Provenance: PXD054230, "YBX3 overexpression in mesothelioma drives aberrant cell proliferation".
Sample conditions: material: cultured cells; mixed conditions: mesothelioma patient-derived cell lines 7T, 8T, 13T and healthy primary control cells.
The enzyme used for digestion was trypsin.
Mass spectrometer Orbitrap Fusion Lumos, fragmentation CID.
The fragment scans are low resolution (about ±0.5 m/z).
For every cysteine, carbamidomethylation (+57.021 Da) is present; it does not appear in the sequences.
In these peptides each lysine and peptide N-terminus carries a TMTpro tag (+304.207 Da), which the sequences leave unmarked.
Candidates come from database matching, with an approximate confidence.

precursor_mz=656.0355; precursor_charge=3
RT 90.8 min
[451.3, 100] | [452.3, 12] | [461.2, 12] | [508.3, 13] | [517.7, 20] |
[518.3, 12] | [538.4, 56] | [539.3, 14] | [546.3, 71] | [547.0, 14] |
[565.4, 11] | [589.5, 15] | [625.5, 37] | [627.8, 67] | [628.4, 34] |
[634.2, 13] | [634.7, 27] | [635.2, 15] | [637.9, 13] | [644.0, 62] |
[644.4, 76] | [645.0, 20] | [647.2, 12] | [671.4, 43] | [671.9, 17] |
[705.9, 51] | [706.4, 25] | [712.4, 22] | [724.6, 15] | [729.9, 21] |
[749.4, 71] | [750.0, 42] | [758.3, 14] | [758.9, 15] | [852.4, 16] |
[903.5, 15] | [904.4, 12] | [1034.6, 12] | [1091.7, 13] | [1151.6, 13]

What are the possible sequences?
  FLPGMAIGYSSSK, 0.99

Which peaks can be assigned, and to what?
451.3 (y1), 461.2 (b6^2+), 517.7 (b7^2+), 538.4 (y2), 539.3 (y2 13C), 546.3 (b8^2+), 565.4 (b2), 625.5 (y3), 627.8 (b9^2+), 671.4 (b10^2+), 705.9 (b11-18^2+), 712.4 (y4), 758.9 (b12^2+), 903.5 (b6-18), 1034.6 (b7), 1091.7 (b8)

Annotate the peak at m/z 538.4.
The ion at m/z 538.4 is y2, corresponding to the last 2 residues (SK), charge 1+.

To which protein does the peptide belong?
Spermidine synthase (SRM, P19623), residues 136 to 148.